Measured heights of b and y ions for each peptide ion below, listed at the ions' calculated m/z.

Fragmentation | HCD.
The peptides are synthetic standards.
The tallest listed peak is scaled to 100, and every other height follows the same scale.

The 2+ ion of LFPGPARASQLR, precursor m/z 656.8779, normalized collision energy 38
mz[175.119] = 46.3 y(1)+ / mz[261.160] = 11.1 b(2)+ / mz[288.203] = 3.3 y(2)+ / mz[365.720] = 0.8 y(6)++ / mz[416.262] = 1.8 y(3)+ / mz[449.764] = 5.8 y(8)++ / mz[478.275] = 2.9 y(9)++ / mz[503.294] = 7.9 y(4)+ / mz[513.280] = 0.9 b(10)++ / mz[526.802] = 100.0 y(10)++ /
mz[574.331] = 17.4 y(5)+ / mz[583.324] = 1.6 b(6)+ / mz[600.336] = 22.2 y(11)++ / mz[739.425] = 1.4 b(7)+ / mz[801.469] = 0.8 y(7)+ / mz[897.494] = 3.4 b(9)+ / mz[898.522] = 1.4 y(8)+ / mz[955.543] = 2.9 y(9)+ / mz[1025.553] = 4.6 b(10)+ / mz[1052.596] = 10.1 y(10)+ /
mz[1138.637] = 5.1 b(11)+

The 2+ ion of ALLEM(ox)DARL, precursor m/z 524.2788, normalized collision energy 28
mz[132.102] = 6.2 y(1)+ / mz[185.128] = 64.2 b(2)+ / mz[288.203] = 5.6 y(2)+ / mz[298.213] = 13.6 b(3)+ / mz[311.155] = 3.1 y(5)++ / mz[359.240] = 16.8 y(3)+ / mz[375.676] = 10.8 y(6)++ / mz[427.255] = 2.0 b(4)+ / mz[432.218] = 55.7 y(7)++ / mz[458.731] = 2.4 b(8)++ /
mz[474.267] = 15.4 y(4)+ / mz[488.760] = 10.8 y(8)++ / mz[621.302] = 51.4 y(5)+ / mz[750.345] = 100.0 y(6)+ / mz[863.429] = 98.4 y(7)+

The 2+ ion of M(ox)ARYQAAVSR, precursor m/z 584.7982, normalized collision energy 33
mz[175.119] = 100.0 y(1)+ / mz[219.080] = 61.0 b(2)+ / mz[262.151] = 22.0 y(2)+ / mz[361.219] = 15.9 y(3)+ / mz[369.174] = 25.3 b(6)++ / mz[404.692] = 17.7 b(7)++ / mz[432.257] = 17.4 y(4)+ / mz[454.226] = 10.8 b(8)++ / mz[503.294] = 39.5 y(5)+ / mz[511.281] = 26.6 y(9)++ /
mz[631.352] = 45.3 y(6)+ / mz[794.416] = 97.5 y(7)+ / mz[808.377] = 46.0 b(7)+ / mz[907.445] = 35.1 b(8)+ / mz[994.477] = 22.1 b(9)+

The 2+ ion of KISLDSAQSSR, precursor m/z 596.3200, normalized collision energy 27
mz[175.119] = 3.0 y(1)+ / mz[242.186] = 19.7 b(2)+ / mz[262.151] = 1.3 y(2)+ / mz[329.218] = 4.8 b(3)+ / mz[349.183] = 4.2 y(3)+ / mz[432.215] = 0.6 y(8)++ / mz[442.302] = 5.6 b(4)+ / mz[475.731] = 0.7 y(9)++ / mz[477.242] = 4.3 y(4)+ / mz[532.273] = 3.2 y(10)++ /
mz[548.279] = 5.8 y(5)+ / mz[557.329] = 13.0 b(5)+ / mz[635.311] = 29.1 y(6)+ / mz[644.361] = 1.3 b(6)+ / mz[715.398] = 1.5 b(7)+ / mz[750.338] = 24.7 y(7)+ / mz[843.457] = 1.6 b(8)+ / mz[863.422] = 12.1 y(8)+ / mz[950.454] = 100.0 y(9)+ / mz[1017.521] = 1.0 b(10)+ /
mz[1063.538] = 30.7 y(10)+

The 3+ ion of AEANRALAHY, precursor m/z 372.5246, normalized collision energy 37
mz[182.081] = 24.5 y(1)+ / mz[201.087] = 39.3 b(2)+ / mz[271.638] = 2.3 b(5)++ / mz[307.156] = 1.6 b(6)++ / mz[319.140] = 92.7 y(2)+ / mz[365.703] = 1.7 y(6)++ / mz[390.177] = 15.9 y(3)+ / mz[422.725] = 3.7 y(7)++ / mz[458.243] = 13.0 y(8)++ / mz[503.261] = 4.4 y(4)+ /
mz[522.765] = 1.5 y(9)++ / mz[542.268] = 29.7 b(5)+ / mz[574.298] = 5.6 y(5)+ / mz[613.305] = 3.2 b(6)+ / mz[726.389] = 100.0 b(7)+ / mz[730.399] = 2.2 y(6)+ / mz[797.426] = 2.2 b(8)+ / mz[844.442] = 2.4 y(7)+ / mz[915.480] = 1.8 y(8)+

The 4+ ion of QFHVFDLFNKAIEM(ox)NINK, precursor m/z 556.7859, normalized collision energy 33
mz[147.113] = 47.9 y(1)+ / mz[261.156] = 100.0 y(2)+ / mz[374.240] = 23.1 y(3)+ / mz[413.193] = 70.5 b(3)+ / mz[444.224] = 22.1 b(7)++ / mz[488.283] = 41.0 y(4)+ / mz[512.262] = 27.8 b(4)+ / mz[538.792] = 40.4 y(9)++ / mz[595.814] = 61.5 y(10)++ / mz[635.318] = 49.6 y(5)+ /
mz[669.348] = 76.2 y(11)++ / mz[674.346] = 9.4 b(11)++ / mz[725.890] = 28.6 y(12)++ / mz[764.361] = 62.1 y(6)+ / mz[774.357] = 51.9 b(6)+ / mz[783.403] = 39.8 y(13)++ / mz[795.409] = 9.6 b(13)++ / mz[856.937] = 11.8 y(14)++ / mz[877.445] = 66.4 y(7)+ / mz[887.441] = 32.3 b(7)+ /
mz[906.472] = 12.5 y(15)++ / mz[948.482] = 72.8 y(8)+ / mz[1034.509] = 10.8 b(8)+ / mz[1076.577] = 11.4 y(9)+ / mz[1190.620] = 9.5 y(10)+